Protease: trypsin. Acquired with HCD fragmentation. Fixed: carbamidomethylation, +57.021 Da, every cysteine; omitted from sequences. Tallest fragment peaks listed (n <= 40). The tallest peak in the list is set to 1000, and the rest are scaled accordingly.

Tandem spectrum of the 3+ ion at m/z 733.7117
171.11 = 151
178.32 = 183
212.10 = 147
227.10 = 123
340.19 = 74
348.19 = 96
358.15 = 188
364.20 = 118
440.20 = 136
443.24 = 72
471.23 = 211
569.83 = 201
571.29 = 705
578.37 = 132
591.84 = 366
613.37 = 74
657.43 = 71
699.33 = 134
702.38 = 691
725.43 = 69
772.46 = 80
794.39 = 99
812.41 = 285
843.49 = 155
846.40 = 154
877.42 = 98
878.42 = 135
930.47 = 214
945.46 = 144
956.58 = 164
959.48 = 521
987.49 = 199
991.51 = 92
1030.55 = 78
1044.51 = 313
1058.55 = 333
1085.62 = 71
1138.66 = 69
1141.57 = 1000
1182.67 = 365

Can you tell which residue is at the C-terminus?
K (lysine).

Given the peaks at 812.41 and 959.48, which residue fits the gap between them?
The residue mass of phenylalanine (F) is 147.07, which matches the gap of 147.07.

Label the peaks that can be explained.
y3 (348.19); y7 (702.38); y9 (930.47); y10 (987.49); y11 (1044.51); y12 (1141.57); y12(2+) (571.29); b3 (358.15); b4 (471.23); b6 (699.33); b7 (812.41); b8 (959.48); b9 (1058.55); a4 (443.24); a9 (1030.55); int GI (171.11); int PGG (212.10); int PGGPM (440.20)

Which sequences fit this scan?
YGHLPMIFVPGGPMPSGISNK [almost certain, 99%]